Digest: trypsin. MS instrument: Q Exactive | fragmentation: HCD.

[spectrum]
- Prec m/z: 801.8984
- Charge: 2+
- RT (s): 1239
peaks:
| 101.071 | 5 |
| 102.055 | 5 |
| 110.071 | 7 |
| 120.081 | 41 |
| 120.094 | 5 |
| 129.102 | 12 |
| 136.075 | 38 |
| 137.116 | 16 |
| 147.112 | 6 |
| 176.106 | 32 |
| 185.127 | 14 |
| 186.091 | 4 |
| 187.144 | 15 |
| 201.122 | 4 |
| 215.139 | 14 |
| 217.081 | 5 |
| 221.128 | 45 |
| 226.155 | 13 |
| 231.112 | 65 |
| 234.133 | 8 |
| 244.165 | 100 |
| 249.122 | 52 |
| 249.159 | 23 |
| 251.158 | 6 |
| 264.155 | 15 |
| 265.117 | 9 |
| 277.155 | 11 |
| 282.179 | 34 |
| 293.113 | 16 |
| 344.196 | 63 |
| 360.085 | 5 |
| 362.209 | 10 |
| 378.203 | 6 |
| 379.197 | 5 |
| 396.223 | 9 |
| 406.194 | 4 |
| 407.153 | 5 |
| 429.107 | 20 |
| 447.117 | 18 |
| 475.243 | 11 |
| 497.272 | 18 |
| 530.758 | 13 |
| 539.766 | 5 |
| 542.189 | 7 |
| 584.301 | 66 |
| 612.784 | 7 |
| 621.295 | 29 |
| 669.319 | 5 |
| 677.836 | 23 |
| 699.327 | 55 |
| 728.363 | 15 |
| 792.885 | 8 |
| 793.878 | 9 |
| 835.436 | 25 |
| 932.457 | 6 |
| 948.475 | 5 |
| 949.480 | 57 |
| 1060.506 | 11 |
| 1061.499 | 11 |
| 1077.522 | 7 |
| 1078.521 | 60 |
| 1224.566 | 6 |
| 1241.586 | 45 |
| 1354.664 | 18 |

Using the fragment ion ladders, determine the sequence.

With a charge of 2+, the precursor at m/z 801.8984 amounts to 1601.782 Da as a neutral molecule.

y series, read from the C-terminus, starting from water plus a proton (19.018):
y1 185.127: +166.109 = R(+10.01)
y2 282.179: +97.052 = P
y3 396.223: +114.044 = N
y4 497.272: +101.049 = T
y5 584.301: +87.029 = S
y6 699.327: +115.026 = D
y7 835.436: +136.109 = K(+8.01)
y8 949.480: +114.044 = N
y9 1078.521: +129.041 = E
y10 1241.586: +163.065 = Y
y11 1354.664: +113.078 = L/I
Going from the last y ion to the whole peptide (MH+): 248.13 = perhaps F + T (order unknown)

b ladder, starting at 1.007 for a proton, read from the N-terminus:
b2 249.122: +248.115 = perhaps F + T (order unknown)
b3 362.209: +113.087 = L/I

That gives [248.115]LYENK(+8.01)DSTNPR(+10.01); these steps do not settle the rest. L = Leu or Ile.

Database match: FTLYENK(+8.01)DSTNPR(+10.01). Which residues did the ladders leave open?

248.115: FT, 248.116 by calculation
The peptide's calculated mass is 1601.780 Da.

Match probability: 0.99
Peak annotations:
102.06 → imm E
120.08 → imm F
136.08 → imm Y
185.13 → y1
187.14 → internal-TL-CO
215.14 → internal-TL
221.13 → a2
231.11 → b2-H2O
249.12 → b2
249.16 → internal-LY-CO
251.16 → internal-NK(+8.01)
265.12 → internal-YE-CO
277.16 → internal-LY
282.18 → y2
293.11 → internal-YE
344.20 → b3-H2O
362.21 → b3
378.20 → internal-TLY
379.20 → y3-NH3
396.22 → y3
406.19 → internal-LYE
407.15 → internal-YEN
475.24 → y8²⁺
497.27 → y4
530.76 → y9-H2O²⁺
539.77 → y9²⁺
584.30 → y5
612.78 → y10-NH3²⁺
621.30 → y10²⁺
669.32 → y11-NH3²⁺
677.84 → y11²⁺
699.33 → y6
728.36 → y12²⁺
792.89 → prec-H2O²⁺
835.44 → y7
932.46 → y8-NH3
949.48 → y8
1060.51 → y9-H2O
1061.50 → y9-NH3
1078.52 → y9
1224.57 → y10-NH3
1241.59 → y10
1354.66 → y11